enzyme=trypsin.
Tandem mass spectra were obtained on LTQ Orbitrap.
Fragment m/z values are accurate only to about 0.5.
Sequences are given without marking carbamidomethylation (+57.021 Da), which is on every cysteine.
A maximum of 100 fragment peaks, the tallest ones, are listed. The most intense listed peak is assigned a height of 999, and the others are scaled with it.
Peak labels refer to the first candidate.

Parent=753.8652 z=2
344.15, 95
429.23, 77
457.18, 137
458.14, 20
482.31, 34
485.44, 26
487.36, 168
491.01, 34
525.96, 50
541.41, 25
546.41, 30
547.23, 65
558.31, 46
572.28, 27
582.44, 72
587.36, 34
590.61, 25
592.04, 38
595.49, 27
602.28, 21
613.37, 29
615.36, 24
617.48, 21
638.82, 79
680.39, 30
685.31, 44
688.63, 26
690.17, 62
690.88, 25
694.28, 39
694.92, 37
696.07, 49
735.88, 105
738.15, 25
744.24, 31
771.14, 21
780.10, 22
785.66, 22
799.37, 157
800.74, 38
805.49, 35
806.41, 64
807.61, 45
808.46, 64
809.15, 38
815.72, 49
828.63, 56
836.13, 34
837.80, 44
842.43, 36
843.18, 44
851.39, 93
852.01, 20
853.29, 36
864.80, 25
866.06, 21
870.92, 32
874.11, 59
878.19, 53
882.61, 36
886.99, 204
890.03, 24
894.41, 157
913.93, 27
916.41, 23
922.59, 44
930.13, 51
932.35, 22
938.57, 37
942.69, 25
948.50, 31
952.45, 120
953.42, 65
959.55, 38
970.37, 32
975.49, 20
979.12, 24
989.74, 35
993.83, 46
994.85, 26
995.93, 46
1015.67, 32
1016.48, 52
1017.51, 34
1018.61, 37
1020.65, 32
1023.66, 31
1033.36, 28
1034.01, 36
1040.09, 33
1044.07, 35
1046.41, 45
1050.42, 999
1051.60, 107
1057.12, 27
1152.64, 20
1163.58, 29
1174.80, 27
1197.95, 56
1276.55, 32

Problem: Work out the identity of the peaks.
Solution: 1050.42 y8, 1163.58 y9, 1276.55 y10, 344.15 b3, 457.18 b4, 1046.41 b9, 952.45 y8-H3PO4, 948.50 b9-H3PO4, 429.23 a4, 458.14 b4 M+1, 1051.60 y8 M+1

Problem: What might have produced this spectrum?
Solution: TELLPS(ph)PEVQWK
Probability correct: 0.99

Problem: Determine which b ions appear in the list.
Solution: b3, b4 and b9.

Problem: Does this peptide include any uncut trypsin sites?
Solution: Missed cleavages: none.

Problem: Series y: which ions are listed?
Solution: y8, y9 and y10.

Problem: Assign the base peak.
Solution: What appears at m/z 1050.42 is y8, namely the last 8 residues (PSPEVQWK), charge 1+.